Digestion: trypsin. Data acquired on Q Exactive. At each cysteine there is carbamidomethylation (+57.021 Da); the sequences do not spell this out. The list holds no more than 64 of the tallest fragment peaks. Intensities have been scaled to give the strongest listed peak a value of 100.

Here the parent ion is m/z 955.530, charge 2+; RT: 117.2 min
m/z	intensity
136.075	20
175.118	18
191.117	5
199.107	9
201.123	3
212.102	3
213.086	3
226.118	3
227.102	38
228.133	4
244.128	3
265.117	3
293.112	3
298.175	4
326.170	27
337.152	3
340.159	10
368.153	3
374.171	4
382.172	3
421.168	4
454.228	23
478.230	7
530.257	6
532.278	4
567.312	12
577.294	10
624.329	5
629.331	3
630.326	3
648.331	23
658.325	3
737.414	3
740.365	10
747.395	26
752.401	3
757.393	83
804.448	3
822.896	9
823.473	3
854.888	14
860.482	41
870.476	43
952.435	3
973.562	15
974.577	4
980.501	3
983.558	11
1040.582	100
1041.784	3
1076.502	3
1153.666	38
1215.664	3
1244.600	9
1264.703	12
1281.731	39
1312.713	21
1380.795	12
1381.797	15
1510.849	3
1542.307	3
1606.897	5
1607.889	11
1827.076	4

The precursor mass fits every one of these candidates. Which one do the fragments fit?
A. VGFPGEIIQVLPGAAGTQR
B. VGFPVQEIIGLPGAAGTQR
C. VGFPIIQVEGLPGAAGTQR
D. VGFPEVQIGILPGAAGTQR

D, VGFPEVQIGILPGAAGTQR. Matched b and y ion counts: 8 for A, 9 for B, 9 for C and 13 for D.

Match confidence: confident, 99%
Identified fragments:
y1	175.118
internal PE-CO	199.107
internal PGA	226.118
internal PE	227.102
internal VQ	228.133
internal PEV	326.170
internal FPE	374.171
internal PEVQ	454.228
b5	530.257
y5	532.278
internal PEVQI	567.312
b6	629.331
b7-NH3	740.365
b7	757.393
b8	870.476
y10	983.558
b10	1040.582
b11	1153.666
y13-NH3	1264.703
y13	1281.731
y14	1380.795
y14 isotope	1381.797
y16	1606.897
b17	1607.889